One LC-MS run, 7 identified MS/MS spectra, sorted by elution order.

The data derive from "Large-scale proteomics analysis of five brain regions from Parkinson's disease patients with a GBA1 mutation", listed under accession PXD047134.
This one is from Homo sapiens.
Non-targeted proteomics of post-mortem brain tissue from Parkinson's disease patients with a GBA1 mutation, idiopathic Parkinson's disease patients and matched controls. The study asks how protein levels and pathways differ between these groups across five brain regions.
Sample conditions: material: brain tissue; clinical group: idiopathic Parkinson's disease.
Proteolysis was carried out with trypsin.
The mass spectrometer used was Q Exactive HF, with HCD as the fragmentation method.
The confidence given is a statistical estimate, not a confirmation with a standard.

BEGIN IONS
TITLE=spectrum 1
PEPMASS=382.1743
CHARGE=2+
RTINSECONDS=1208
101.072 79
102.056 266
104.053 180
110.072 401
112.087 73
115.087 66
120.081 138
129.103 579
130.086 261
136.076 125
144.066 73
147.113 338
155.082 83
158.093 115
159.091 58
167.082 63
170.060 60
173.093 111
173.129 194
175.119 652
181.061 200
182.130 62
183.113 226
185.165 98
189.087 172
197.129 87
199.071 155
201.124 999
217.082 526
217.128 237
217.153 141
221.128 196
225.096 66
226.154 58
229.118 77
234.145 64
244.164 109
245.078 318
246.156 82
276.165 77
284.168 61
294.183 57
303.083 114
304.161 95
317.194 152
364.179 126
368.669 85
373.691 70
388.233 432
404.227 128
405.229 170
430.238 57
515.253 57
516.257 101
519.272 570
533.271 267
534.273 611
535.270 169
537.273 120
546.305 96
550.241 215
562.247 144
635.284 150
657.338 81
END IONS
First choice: DEMAAAR - high
Mods: none
Mass error: +1.3 ppm
Taxon: Homo sapiens
Precursor neutral mass: 762.334 Da
Stretches of unproven order: D1-E2
Fragment ions: 175.119 y1, 519.272 y5, 217.082 a2, 388.233 y4, 245.078 b2, 102.056 E immonium, 104.053 M immonium, 317.194 y3, 158.093 y1-NH3, 246.156 y2, 112.087 R-NH3 immonium

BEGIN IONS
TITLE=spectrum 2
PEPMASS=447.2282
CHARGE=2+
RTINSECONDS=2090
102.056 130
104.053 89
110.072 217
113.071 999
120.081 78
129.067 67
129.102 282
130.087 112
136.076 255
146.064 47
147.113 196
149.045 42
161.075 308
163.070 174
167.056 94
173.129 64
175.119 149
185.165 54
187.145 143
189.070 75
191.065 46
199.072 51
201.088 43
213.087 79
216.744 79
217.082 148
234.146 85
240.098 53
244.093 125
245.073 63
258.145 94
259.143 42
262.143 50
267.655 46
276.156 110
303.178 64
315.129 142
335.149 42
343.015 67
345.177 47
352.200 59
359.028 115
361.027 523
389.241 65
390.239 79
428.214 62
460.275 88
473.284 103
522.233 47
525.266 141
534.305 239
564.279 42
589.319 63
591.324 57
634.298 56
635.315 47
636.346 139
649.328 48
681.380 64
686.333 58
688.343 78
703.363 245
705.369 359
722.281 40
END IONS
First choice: EQYGIQR - fairly high
Mods: none
Mass error: +1.8 ppm
Precursor neutral mass: 892.442 Da
Stretches of unproven order: E1-Q2, G4-I5
Fragment ions: 136.076 Y immonium, 175.119 y1, 636.346 y5, 102.056 a1, 473.284 y4, 303.178 y2, 240.098 b2-H2O
Further peaks fit a co-eluting peptide: GMNEALEK (2+, m/z 446.22): 147.113 y1, 189.070 b2, 276.156 y2, 389.241 y3, 460.275 y4, 589.319 y5, 703.363 y6

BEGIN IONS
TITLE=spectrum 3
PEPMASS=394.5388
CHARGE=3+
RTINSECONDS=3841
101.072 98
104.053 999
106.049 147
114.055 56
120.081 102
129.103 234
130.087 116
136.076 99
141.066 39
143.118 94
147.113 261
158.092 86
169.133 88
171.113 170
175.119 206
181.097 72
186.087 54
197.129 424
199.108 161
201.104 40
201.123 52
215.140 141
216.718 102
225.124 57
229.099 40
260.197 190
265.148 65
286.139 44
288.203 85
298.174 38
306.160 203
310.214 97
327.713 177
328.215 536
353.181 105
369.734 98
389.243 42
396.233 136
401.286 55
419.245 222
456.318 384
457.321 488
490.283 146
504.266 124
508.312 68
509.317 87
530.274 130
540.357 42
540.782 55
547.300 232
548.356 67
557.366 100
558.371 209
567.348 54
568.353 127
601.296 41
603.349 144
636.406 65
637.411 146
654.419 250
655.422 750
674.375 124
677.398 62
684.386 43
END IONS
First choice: TC(cam)DKEFIIR - fairly high
Mods: carbamidomethylation on C2
Mass error: +3.0 ppm
Taxon: Homo sapiens
Precursor neutral mass: 1180.595 Da
Stretches of unproven order: C2-K4
Fragment ions: 175.119 y1, 120.081 F immonium, 158.092 y1-NH3, 288.203 y2, 548.356 y4, 677.398 y5, 540.782 y8++, 401.286 y3

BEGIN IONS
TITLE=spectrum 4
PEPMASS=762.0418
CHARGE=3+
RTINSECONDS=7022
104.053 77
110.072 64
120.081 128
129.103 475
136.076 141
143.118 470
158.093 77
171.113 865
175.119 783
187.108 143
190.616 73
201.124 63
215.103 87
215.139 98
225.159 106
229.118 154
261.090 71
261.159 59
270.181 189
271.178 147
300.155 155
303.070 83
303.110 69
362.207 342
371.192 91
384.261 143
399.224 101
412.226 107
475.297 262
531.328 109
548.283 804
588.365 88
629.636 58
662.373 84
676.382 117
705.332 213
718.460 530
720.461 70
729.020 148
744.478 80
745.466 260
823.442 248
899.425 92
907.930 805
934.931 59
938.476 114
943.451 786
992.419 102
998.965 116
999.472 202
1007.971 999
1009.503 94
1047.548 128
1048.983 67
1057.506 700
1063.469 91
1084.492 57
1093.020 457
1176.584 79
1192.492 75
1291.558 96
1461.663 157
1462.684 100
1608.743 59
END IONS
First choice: VAVEAPMREEYADFKPFER - high
Mods: none
Mass error: +1.8 ppm
Taxon: Homo sapiens
Precursor neutral mass: 2283.104 Da
Stretches of unproven order: P6-Y11, P16-E18
Fragment ions: 1007.971 y16++, 171.113 b2, 907.930 y14++, 548.283 y4, 943.451 y15++, 175.119 y1, 1057.506 y17++, 143.118 a2, 1093.020 y18++, 823.442 y6, 999.472 y16-H2O++ M+1, 270.181 b3, 1461.663 b13, 300.155 int. AVE, 229.118 int. VE, 729.020 y18+++, 136.076 Y immonium, 120.081 F immonium, 676.382 y5, 998.965 y16-H2O++, 938.476 y7, 412.226 y6++, 399.224 b4, 1009.503 y8, 899.425 y14-NH3++, 371.192 int. AVEA, 104.053 M immonium, 158.093 y1-NH3, 1048.983 y17-NH3++, 201.124 int. VE-CO, 934.931 y15-NH3++, 1608.743 b14

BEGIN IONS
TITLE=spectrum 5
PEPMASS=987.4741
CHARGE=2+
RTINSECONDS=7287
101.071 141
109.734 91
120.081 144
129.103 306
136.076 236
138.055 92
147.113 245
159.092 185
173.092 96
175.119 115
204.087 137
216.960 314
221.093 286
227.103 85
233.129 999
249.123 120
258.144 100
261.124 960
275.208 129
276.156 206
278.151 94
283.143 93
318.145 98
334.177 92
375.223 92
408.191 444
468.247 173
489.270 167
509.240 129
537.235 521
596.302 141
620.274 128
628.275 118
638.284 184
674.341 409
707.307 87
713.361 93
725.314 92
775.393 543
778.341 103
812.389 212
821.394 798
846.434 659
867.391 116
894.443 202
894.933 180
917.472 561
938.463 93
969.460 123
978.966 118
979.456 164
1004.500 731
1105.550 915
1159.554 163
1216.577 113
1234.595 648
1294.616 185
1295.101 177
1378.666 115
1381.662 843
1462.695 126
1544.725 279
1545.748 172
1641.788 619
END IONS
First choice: WPEVDDDSIEDLGEVKK - fairly high
Mods: none
Mass error: +3.6 ppm
Taxon: Homo sapiens
Precursor neutral mass: 1972.934 Da
Stretches of unproven order: P2-V4, D6-V15
Fragment ions: 674.341 y12++, 129.103 y1-H2O, 1544.725 y14-NH3, 147.113 y1, 894.443 y16++, 159.092 W immonium, 275.208 y2, 1462.695 y13, 978.966 p-NH3++

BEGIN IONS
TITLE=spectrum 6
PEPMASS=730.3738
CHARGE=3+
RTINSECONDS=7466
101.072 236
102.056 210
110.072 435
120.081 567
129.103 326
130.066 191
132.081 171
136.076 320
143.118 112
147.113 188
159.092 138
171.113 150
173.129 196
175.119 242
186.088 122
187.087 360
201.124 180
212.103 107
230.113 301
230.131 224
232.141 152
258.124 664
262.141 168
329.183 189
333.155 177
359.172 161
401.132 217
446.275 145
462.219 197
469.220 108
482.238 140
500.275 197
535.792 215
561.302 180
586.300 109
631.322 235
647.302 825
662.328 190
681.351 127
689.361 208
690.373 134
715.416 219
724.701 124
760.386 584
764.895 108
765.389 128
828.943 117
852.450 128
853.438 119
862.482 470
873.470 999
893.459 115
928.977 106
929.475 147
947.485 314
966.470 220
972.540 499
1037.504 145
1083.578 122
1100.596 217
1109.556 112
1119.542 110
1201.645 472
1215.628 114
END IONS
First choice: FGQAEKTELDAHFENLLAR - high
Mods: none
Mass error: +3.8 ppm
Taxon: Homo sapiens
Precursor neutral mass: 2188.100 Da
Stretches of unproven order: G2-Q3, T7-D10, E14-A18
Fragment ions: 120.081 F immonium, 862.482 y7, 110.072 H immonium, 187.087 b2-H2O, 175.119 y1, 101.072 Q immonium, 715.416 y6, 535.792 y9++, 102.056 E immonium, 500.275 y8++, 329.183 int. AEK, 333.155 b3, 929.475 y16++ M+1, 681.351 y18+++, 724.701 p-NH3+++, 828.943 y14++, 893.459 y15++, 1119.542 b10, 764.895 y13++, 928.977 y16++

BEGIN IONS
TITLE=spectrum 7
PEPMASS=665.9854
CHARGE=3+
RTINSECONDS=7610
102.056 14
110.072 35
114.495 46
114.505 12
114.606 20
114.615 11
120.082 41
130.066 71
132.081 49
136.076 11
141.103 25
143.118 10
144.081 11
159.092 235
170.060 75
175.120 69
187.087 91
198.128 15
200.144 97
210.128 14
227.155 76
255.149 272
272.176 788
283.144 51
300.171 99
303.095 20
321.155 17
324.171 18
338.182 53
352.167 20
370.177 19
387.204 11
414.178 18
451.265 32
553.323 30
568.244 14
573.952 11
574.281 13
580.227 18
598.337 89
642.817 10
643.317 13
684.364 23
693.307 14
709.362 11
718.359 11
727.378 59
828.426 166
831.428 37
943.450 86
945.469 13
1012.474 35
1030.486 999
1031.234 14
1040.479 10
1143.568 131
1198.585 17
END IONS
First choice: EFHFTSSTEVFMHQLR - fairly high
Mods: none
Mass error: +1.7 ppm
Taxon: Homo sapiens
Precursor neutral mass: 1994.934 Da
Stretches of unproven order: E1-F2, T5-V10, H13-L15
Fragment ions: 1143.568 y9-NH3, 175.120 y1, 120.082 F immonium, 831.428 y6, 110.072 H immonium, 553.323 y4, 684.364 y5, 414.178 b3, 102.056 a1, 718.359 y12++, 573.952 y14+++
Further peaks fit a co-eluting peptide: WISDTEFIYR (2+, m/z 665.33): 300.171 b2, 338.182 y2, 387.204 b3, 451.265 y3, 598.337 y4, 727.378 y5, 828.426 y6, 943.450 y7, 1030.486 y8